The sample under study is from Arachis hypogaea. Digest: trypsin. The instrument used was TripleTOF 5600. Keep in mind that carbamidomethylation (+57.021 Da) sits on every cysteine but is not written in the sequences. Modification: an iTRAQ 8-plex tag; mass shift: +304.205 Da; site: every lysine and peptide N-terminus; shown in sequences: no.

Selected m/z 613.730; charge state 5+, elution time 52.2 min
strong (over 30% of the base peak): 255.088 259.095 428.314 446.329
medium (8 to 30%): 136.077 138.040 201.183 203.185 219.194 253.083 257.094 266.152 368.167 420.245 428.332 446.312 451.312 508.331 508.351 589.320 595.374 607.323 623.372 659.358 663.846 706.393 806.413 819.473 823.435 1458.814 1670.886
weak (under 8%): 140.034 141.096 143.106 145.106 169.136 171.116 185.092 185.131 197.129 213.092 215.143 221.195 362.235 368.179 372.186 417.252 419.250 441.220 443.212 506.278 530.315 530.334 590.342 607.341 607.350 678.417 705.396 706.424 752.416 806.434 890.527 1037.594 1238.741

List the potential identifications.
GGSTVIAFIEDPDGYKFELLER
How sure: 0.99

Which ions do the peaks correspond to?
417.252 -> y3, 530.334 -> y4, 806.434 -> y6, 1238.741 -> y7, 1458.814 -> y9, 1670.886 -> y11, 362.235 -> b1, 419.250 -> b2, 506.278 -> b3, 607.341 -> b4, 706.393 -> b5, 819.473 -> b6, 890.527 -> b7, 1037.594 -> b8, 589.320 -> b4-H2O, 136.077 -> immonium Y

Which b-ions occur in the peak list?
b1, b2, b3, b4, b5, b6, b7 and b8.

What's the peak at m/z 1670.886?
The peak at m/z 1670.886 belongs to y11, i.e. the last 11 residues (PDGYKFELLER), charge 1+.

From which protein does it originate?
lactoylglutathione lyase (Ahy_A03g014445, A0A445DY22), residues 208 to 229.

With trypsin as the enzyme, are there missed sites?
1 in total, after K16.